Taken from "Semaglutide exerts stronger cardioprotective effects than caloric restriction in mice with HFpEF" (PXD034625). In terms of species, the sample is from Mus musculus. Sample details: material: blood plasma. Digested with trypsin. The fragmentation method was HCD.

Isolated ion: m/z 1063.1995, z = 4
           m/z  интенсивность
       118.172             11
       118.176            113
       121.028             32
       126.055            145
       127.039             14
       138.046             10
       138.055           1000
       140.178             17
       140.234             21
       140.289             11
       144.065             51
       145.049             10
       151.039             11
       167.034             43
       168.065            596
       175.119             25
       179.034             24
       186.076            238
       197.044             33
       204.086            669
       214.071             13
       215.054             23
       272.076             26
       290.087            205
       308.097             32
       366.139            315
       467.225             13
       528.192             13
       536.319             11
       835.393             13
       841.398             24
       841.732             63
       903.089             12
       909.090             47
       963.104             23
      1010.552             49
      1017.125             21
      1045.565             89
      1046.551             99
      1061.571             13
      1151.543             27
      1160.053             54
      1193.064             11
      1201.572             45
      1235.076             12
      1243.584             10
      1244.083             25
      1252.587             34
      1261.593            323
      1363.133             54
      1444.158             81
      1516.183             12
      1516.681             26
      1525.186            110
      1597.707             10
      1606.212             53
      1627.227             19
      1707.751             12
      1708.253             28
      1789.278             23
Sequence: HSIEHFNN[Glycan:HexNAc4Hex5NeuGc1]NTDHSHLFTLR as its M+1 isotope - high, 90%
Molecular formula: C174H266N38O85 | Theoretical neutral mass: 4247.7660 Da | Backbone bonds with an ion: 4 of 18 | Protein match: Kininogen-1 (Kng1, O08677) | Location: 161-179 | Organism: Mus musculus | Order not shown by the fragments: H1-E4, H5-D11, H12-L15, F16-L18
Peaks accounted for:
175.12	y1
536.32	y4
1010.55	y8
467.23	b4
138.06	ox HexNAc fragment
144.07	ox HexNAc fragment
168.07	ox HexNAc-2H2O
186.08	ox HexNAc-H2O
204.09	ox HexNAc
290.09	ox NeuGc-H2O
308.10	ox NeuGc
366.14	ox HexHexNAc
528.19	ox Hex2HexNAc
841.40	Y1(3+)
909.09	Y2(3+)
963.10	Y3(3+)
1017.13	Y4(3+)
1160.05	Y0(2+)
1261.59	Y1(2+)
1363.13	Y2(2+)
1444.16	Y3(2+)
1525.19	Y4(2+)
1606.21	Y5(2+)
841.73	Y1(3+) iso1